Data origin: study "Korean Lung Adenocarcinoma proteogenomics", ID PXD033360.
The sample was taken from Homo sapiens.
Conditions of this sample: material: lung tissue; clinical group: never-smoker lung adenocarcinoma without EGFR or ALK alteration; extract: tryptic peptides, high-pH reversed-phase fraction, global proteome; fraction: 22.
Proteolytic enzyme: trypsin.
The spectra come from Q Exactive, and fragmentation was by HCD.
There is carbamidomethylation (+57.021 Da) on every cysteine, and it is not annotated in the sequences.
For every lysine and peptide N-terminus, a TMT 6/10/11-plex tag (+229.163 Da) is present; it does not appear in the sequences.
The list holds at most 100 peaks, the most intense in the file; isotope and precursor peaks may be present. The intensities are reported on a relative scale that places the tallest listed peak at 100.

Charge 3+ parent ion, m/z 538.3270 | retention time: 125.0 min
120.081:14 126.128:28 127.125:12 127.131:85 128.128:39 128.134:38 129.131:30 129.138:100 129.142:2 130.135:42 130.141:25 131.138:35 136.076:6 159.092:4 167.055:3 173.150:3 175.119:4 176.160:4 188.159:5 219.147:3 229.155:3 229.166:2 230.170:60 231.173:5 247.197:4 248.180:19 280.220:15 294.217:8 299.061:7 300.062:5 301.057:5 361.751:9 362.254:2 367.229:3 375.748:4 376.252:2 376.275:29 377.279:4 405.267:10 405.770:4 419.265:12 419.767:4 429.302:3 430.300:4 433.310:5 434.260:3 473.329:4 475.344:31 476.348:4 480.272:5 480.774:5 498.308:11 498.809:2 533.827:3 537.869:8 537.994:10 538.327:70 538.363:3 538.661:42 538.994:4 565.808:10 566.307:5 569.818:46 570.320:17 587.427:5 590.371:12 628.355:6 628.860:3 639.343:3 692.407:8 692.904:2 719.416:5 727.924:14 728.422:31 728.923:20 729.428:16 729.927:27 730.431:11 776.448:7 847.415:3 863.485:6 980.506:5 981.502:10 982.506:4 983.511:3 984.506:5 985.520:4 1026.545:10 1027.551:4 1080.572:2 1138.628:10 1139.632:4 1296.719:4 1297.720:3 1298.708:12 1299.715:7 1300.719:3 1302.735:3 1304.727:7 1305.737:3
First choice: KYSWDVK
P(correct): 0.99
Runners-up: n/a
Modifications: only the fixed ones
Precursor error: -0.1 ppm
From protein: Pseudouridine-5'-phosphatase (PUDP, Q08623)
Taxon: Homo sapiens
Measured neutral mass: 1611.959 Da
Stretches of unproven order: none
Identified fragments:
129.138: tag reporter
127.131: tag reporter
538.327: p+++
230.170: whole tag
569.818: b5++
130.135: tag reporter
538.661: p+++ isotope
128.128: tag reporter
128.134: tag reporter
131.138: tag reporter
475.344: y2+
129.131: tag reporter
376.275: y1+
126.128: tag reporter
130.141: tag reporter
570.320: b5++ isotope
590.371: y3+
419.265: b3++
127.125: tag reporter
1026.545: y6+
1138.628: b5+
294.217: b1++
776.448: y4+
863.485: y5+
136.076: imm Y
587.427: b1+
231.173: whole tag isotope
538.994: p+++ 2nd isotope
476.348: y2+ isotope
375.748: b2++
377.279: y1+ isotope
159.092: imm W
419.767: b3++ isotope
1139.632: b5+ isotope
1027.551: y6+ isotope
376.252: b2++ isotope
129.142: tag reporter